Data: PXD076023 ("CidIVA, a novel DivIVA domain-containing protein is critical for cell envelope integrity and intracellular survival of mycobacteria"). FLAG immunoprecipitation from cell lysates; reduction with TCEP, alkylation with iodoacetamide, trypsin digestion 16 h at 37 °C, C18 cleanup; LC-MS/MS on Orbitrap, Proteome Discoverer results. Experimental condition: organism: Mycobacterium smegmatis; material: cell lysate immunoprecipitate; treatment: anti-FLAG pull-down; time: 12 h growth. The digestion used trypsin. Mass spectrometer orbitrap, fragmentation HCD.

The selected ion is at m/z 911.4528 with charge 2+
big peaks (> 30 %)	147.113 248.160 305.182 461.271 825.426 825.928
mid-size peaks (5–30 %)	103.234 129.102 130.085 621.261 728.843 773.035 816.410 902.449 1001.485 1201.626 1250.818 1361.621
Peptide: GDYREPVLAASSDGVGTK, fairly confident
Mods: none
Elemental formula: C77H124N22O29
Calculated mass: 1820.8905 Da
Explained intensity: 82%
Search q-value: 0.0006
Neutral mass: 1820.891 Da
Annotated peaks: 147.113 = y1, 248.160 = y2, 305.182 = y3, 461.271 = y5, 825.426 = y16^2, 621.261 = b5, 1361.621 = b13, 129.102 = y1-H2O, 130.085 = y1-NH3, 902.449 = parent-H2O^2, 825.928 = y16^2 M+1